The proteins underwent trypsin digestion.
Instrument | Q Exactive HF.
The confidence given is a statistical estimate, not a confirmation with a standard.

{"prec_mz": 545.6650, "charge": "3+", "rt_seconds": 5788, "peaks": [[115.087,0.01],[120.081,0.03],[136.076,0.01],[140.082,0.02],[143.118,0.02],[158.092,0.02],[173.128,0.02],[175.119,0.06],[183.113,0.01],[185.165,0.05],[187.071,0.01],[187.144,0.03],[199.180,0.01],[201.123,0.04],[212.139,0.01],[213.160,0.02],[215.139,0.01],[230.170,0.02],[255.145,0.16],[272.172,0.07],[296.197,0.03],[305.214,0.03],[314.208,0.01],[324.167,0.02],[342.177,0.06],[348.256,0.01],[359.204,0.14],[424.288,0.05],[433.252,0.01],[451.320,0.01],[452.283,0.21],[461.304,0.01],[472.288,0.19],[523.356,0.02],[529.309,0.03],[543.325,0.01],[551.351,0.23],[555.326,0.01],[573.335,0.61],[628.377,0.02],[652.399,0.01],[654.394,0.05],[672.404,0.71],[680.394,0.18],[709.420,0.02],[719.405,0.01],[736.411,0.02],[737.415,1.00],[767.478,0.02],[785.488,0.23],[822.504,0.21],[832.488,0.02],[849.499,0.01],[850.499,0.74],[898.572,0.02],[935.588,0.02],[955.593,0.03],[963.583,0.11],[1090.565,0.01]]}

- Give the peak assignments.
  120.081 -> immonium F, 158.092 -> y1-NH3, 173.128 -> int. VT-CO, 175.119 -> y1, 183.113 -> int. VT-H2O, 185.165 -> int. IV-CO, 187.071 -> int. EG, 187.144 -> int. TL-CO, 201.123 -> int. VT, 213.160 -> int. IV, 215.139 -> int. TL, 255.145 -> y2-NH3, 272.172 -> y2, 296.197 -> int. IVT-H2O, 305.214 -> intact tag, 314.208 -> int. IVT, 342.177 -> y3-NH3, 359.204 -> y3, 424.288 -> a1, 452.283 -> b1, 472.288 -> y4, 523.356 -> a2, 551.351 -> b2, 555.326 -> y5-H2O, 573.335 -> y5, 652.399 -> a3, 654.394 -> y6-H2O, 672.404 -> y6, 680.394 -> b3, 709.420 -> a4, 719.405 -> b4-H2O, 737.415 -> b4, 767.478 -> y7-H2O, 785.488 -> y7, 822.504 -> a5, 832.488 -> b5-H2O, 850.499 -> b5, 898.572 -> y8, 935.588 -> a6, 955.593 -> y9, 963.583 -> b6

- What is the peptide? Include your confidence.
  [TMTpro]-FVEGLIVTLSPR [secure]

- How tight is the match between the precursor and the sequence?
  Error in ppm: +0.2 (calculated m/z 545.6649).

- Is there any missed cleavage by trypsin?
  Zero missed sites.